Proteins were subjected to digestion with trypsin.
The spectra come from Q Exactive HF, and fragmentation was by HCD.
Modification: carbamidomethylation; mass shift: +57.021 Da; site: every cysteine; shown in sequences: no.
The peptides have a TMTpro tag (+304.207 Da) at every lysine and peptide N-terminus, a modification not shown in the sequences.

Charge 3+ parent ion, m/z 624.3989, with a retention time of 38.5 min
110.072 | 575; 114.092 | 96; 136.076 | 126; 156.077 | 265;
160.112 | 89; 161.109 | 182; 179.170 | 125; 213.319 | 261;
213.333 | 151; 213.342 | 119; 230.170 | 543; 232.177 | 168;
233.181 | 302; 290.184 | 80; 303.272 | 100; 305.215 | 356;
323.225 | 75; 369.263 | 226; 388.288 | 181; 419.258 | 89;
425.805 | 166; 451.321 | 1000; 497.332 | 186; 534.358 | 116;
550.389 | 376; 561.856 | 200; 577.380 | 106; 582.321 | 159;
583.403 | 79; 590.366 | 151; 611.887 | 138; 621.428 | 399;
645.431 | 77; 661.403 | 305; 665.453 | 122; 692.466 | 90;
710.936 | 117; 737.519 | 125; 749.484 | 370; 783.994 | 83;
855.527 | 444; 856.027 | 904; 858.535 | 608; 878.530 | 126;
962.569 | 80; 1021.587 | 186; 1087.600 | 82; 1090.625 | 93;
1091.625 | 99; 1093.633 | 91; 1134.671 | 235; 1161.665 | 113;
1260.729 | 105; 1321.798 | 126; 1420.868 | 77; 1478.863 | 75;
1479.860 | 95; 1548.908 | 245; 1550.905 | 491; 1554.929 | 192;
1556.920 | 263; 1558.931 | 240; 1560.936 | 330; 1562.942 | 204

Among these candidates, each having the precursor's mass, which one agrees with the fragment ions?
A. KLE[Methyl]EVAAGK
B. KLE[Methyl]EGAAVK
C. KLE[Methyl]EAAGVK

B

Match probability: 90%
Identified fragments: 451.321 y1; 550.389 y2; 621.428 y3; 692.466 y4; 749.484 y5; 878.530 y6; 1021.587 y7; 1134.671 y8; 737.519 b1; 369.263 b1++; 425.805 b2++; 497.332 b3++; 561.856 b4++; 590.366 b5++; 1321.798 b7; 661.403 b7++; 1420.868 b8; 710.936 b8++; 305.215 tag ion